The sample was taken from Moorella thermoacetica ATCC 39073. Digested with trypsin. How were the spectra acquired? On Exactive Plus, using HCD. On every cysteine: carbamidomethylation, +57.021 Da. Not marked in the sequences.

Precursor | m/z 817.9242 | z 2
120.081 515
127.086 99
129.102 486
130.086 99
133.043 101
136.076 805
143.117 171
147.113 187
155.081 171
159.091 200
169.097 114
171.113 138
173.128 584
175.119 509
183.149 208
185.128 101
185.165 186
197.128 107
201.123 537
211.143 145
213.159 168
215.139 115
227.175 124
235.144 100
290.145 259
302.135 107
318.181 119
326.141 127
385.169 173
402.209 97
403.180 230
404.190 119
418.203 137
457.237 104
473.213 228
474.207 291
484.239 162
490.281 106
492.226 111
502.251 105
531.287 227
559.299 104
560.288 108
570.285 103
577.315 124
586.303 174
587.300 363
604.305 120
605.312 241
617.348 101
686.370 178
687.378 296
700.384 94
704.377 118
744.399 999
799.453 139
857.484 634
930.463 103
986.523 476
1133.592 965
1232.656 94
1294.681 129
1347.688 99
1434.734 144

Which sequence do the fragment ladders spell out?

The precursor ion (m/z 817.9242, charge 2+) has a neutral mass of 1633.834 Da.

Starting from water plus a proton (19.018), the y series reads from the C-terminus:
y1 175.119: +156.101 = R
y2 290.145: +115.026 = D
y3 418.203: +128.058 = Q
y4 531.287: +113.084 = L/I
y? 687.378: +156.091 = a gap that may be R, or G + V (this step gives no order)
y? 744.399: +57.021 = G
y? 857.484: +113.085 = L/I
y? 986.523: +129.039 = E
y? 1133.592: +147.069 = F
y? 1232.656: +99.064 = V
y? 1347.688: +115.032 = D
Spacing between the final y ion and MH+: 287.15 = a gap that may be M + R (this step gives no order)

b series (read from the N-terminus; start 1.007, a proton):
b2 201.123: +200.116 = a gap that may be L/I + S, or T + V (this step gives no order)
b4 403.180: +202.057 = a gap that may be D + S (this step gives no order)
b5 502.251: +99.071 = V

Between the cleavages of b 201.123 and y 1347.688, by the precursor mass: 87.04 = S

Putting the steps together: [200.116 Da]SDVFELG[156.091 Da]LQDR. This is not a full sequence. L is written for L/I.

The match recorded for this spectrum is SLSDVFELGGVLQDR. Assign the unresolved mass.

- SL: calculated 200.116, observed 200.116
- GV: calculated 156.090, observed 156.091
Peptide mass: 1633.831 Da (calculated).

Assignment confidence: 99%
Peaks accounted for:
y1: 175.119
y2: 290.145
y3: 418.203
y4: 531.287
y6: 687.378
y7: 744.399
y8: 857.484
y9: 986.523
y10: 1133.592
y11: 1232.656
y12: 1347.688
b2: 201.123
b4: 403.180
b5: 502.251
b4-H2O: 385.169
b5-H2O: 484.239
b9-H2O: 930.463
a2: 173.128
int LG-CO: 143.117
int LG: 171.113
int VL-CO: 185.165
int VL: 213.159
int SDV: 302.135
imm F: 120.081